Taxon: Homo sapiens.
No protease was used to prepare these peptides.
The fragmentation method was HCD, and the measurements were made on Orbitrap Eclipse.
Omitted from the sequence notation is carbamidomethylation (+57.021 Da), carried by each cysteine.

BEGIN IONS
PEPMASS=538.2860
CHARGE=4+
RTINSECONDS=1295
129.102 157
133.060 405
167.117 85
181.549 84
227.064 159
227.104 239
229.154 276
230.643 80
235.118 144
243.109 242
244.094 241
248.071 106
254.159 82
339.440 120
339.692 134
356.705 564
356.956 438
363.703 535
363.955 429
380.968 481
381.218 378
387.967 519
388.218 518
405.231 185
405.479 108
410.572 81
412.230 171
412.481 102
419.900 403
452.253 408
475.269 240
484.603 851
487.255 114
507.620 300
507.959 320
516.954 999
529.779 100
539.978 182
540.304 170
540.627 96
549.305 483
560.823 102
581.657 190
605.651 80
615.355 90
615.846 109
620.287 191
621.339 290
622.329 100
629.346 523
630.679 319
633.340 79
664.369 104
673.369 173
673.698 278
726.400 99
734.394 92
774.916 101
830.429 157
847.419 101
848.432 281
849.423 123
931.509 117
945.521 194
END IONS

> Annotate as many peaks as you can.
133.060 y1, 243.109 y2-H2O, 244.094 y2-NH3, 254.159 b2, 405.231 b8-H2O++, 419.900 b11+++, 452.253 b12+++, 484.603 b13+++, 516.954 b14+++, 549.305 b15+++, 560.823 b10++, 581.657 b16+++, 629.346 b11++, 630.679 b17+++, 633.340 PPPPPF internal, 673.369 b18+++, 673.698 b18+++ 13C, 726.400 b13++, 945.521 b17++

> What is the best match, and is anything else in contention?
1. RPPKPGGHHRHPPPPPFQN, 99%

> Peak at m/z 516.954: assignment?
The peak at m/z 516.954 is the ion b14+++, which here means the first 14 residues (RPPKPGGHHRHPPP), charge 3+.

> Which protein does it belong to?
Proline-rich protein 4 (PRR4, Q16378), residues 72 to 90.